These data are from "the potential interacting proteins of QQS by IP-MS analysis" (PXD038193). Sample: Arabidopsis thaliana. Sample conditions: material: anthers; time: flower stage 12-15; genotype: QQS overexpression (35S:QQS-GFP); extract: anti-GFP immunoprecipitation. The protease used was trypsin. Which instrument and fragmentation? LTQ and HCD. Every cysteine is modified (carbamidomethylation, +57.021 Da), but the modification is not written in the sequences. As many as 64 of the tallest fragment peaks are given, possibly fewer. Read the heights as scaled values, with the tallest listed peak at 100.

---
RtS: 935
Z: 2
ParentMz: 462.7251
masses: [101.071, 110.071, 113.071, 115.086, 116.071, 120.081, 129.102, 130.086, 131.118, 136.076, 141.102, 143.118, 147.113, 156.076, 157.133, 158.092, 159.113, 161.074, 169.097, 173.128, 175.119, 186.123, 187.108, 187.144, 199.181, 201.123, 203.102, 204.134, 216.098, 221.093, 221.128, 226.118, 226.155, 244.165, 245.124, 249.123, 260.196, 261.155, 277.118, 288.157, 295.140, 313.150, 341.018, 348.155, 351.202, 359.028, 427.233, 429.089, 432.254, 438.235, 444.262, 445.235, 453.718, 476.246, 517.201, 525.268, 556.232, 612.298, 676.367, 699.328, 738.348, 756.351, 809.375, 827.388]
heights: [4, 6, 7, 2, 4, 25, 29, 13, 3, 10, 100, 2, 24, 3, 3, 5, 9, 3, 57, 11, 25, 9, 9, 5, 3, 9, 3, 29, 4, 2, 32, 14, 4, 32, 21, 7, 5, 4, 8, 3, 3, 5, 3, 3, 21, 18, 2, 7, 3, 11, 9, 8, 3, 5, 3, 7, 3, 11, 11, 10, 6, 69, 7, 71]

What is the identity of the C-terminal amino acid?
Lysine, symbol K.

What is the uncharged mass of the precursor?
Applying (m/z − 1.00728) × 2 yields 923.436 Da.

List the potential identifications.
PAGSSSSFGK
Probability correct: 0.99

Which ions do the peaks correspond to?
141.102 [a2] | 827.388 [y9] | 756.351 [y8] | 169.097 [b2] | 129.102 [y1-H2O] | 204.134 [y2] | 120.081 [F immonium] | 147.113 [y1] | 351.202 [y3] | 226.118 [b3] | 130.086 [y1-NH3] | 438.235 [y4] | 612.298 [y6] | 699.328 [y7] | 187.108 [y2-NH3] | 186.123 [y2-H2O] | 525.268 [y5] | 809.375 [y9-H2O] | 738.348 [y8-H2O] | 313.150 [b4] | 216.098 [internal-AGS] | 453.718 [precursor-H2O²⁺] | 556.232 [b7-H2O] | 295.140 [b4-H2O]

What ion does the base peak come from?
Identity of m/z 141.102: a2 - the first 2 residues (PA), charge 1+, minus CO.

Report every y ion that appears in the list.
y1, y2, y3, y4, y5, y6, y7, y8 and y9.

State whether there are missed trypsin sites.
No missed cleavages.